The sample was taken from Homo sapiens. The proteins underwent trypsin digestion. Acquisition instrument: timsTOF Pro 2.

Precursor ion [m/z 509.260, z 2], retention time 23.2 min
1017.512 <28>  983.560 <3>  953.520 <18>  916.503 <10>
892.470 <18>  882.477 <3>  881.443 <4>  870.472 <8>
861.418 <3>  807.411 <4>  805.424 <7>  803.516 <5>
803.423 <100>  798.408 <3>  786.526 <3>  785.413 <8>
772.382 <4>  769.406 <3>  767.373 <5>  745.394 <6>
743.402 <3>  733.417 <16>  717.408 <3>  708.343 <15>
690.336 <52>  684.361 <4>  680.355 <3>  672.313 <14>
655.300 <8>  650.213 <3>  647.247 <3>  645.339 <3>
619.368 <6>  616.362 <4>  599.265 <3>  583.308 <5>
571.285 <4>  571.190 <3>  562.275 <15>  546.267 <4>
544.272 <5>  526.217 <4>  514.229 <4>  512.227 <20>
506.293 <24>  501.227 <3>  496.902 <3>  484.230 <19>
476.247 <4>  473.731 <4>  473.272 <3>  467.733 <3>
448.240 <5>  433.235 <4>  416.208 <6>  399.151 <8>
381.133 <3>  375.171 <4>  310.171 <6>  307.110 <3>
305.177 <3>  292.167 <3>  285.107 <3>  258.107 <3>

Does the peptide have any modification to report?
Yes, the following: oxidation on M1.

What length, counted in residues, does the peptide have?
Residues: 8.

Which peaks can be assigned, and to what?
310.17  y2
506.29  y4
619.37  y5
733.42  y6
870.47  y7
285.11  b2
399.15  b3
512.23  b4
708.34  b6
381.13  b3-H2O
690.34  b6-H2O
807.41  b7-CH4SO
484.23  a4
1017.51  precursor
473.27  int IPVY

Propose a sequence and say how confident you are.
1. M[Oxidation]HNIPVYK - 0.99